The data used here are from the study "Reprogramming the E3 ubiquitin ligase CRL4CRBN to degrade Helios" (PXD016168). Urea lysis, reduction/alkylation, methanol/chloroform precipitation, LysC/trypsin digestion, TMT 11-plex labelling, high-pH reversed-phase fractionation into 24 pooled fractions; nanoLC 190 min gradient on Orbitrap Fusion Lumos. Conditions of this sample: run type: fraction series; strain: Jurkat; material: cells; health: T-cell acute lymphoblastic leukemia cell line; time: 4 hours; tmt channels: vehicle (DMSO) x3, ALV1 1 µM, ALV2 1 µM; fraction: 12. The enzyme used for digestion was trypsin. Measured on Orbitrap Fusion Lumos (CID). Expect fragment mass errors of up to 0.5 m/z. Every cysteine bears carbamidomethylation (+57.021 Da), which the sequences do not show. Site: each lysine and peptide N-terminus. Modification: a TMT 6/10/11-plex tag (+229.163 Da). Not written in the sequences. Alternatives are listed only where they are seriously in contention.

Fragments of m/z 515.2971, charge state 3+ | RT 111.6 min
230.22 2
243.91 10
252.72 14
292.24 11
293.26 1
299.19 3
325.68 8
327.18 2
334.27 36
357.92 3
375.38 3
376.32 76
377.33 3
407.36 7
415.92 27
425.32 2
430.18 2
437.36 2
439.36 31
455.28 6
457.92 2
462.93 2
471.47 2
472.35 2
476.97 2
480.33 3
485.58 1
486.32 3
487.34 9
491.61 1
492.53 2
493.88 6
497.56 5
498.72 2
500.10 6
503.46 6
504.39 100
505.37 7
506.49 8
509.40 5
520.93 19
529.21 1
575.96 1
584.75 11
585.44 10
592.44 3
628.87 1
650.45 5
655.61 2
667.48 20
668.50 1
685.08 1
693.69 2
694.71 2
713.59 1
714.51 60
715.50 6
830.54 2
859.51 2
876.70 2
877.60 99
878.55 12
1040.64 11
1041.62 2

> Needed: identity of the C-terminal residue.
Lysine, i.e. K.

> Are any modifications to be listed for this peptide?
Nope.

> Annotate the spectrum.
y2 (504.39); b5 (877.60); y1 (376.32); b4 (714.51); y3++ (334.27); b5++ (439.36); y4++ (415.92); y3 (667.48); b6++ (520.93); y2++ (252.72); b5 isotope (878.55); b6 (1040.64); b7++ or y7-H2O++ (584.75); b3 (585.44); y2-NH3 (487.34); y2 isotope (505.37); b4 isotope (715.50); y3-NH3 (650.45); y5++ (480.33); y1 isotope (377.33); y2-H2O (486.32); b4++ (357.92); y4 (830.54); y5-H2O++ (471.47); b6 isotope (1041.62); y3 isotope (668.50)

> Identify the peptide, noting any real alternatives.
#1 ELLEYYQK [99%]

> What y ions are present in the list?
y1, y2, y3, y4 and y5.